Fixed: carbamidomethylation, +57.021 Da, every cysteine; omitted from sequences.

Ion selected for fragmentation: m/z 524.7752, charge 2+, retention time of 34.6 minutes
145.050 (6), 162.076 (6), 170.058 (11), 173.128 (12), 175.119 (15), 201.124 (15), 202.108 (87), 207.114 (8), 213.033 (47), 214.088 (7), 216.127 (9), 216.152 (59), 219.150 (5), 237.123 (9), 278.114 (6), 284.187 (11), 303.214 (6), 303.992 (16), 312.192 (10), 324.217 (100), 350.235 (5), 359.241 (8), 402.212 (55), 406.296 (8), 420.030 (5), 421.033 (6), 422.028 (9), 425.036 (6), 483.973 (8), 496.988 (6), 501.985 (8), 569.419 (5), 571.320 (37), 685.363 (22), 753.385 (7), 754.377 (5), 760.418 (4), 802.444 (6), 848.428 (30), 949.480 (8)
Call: VTYNPDAIR (very high, 99%)
Mods: none
Mass error: +0.9 ppm
Intensity explained: 21%
Bond coverage: 6 of 8
Taxon: Danio rerio
Order not fixed by the main ion series: P5-D6, A7-I8
Peak assignments:
173.13	a2
175.12	y1
201.12	b2
359.24	y3
571.32	y5
685.36	y6
848.43	y7
949.48	y8

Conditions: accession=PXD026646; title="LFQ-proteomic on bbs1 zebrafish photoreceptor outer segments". In terms of species, the sample is from Danio rerio. Outer segments isolated from dissected retinae, sucrose gradient enrichment, iST kit digestion (trypsin), iRT spike-in; nanoLC C18 (M-Class) on Q Exactive HF-X, DDA top20 HCD, label-free quantification. Digestion protease: trypsin. Fragmentation = HCD.